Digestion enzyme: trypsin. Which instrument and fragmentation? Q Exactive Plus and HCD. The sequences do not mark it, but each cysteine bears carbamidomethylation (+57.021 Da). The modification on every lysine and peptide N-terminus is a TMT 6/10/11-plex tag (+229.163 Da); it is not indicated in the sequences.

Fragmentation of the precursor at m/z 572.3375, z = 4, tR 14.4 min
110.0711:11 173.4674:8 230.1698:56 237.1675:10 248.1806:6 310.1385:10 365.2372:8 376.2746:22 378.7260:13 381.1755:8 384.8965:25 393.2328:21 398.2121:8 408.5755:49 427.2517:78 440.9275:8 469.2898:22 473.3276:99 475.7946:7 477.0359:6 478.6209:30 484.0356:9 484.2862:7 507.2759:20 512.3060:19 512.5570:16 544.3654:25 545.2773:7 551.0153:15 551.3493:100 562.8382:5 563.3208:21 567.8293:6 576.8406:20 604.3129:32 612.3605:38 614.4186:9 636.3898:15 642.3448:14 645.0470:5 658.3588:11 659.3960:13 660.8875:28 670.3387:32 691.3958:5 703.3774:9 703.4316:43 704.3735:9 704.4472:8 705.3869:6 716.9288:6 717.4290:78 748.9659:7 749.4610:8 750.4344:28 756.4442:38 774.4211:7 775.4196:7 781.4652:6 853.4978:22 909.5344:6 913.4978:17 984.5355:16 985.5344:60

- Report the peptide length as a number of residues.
  15 residues.

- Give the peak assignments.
  376.27 = y1 +K, 473.33 = y2 +P, 237.17 = y2++, 544.37 = y3 +A, 659.40 = y4 +D, 756.44 = y5 +P, 378.73 = y5++, 853.50 = y6 +P, 427.25 = y6++, 545.28 = b3 +GEE, 658.36 = b4 +L, 398.21 = b5++ +H, 576.84 = b6++ +K, 384.90 = b6+++, 612.36 = b7++ +A, 408.58 = b7+++, 660.89 = b8++ +P, 440.93 = b8+++, 717.43 = b9++ +I, 478.62 = b9+++, 310.14 = internal PPD, 381.18 = internal PPDA, 110.07 = imm H, 230.17 = tag ion

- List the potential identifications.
  1. GEELHKAPIPPDAPK, 0.99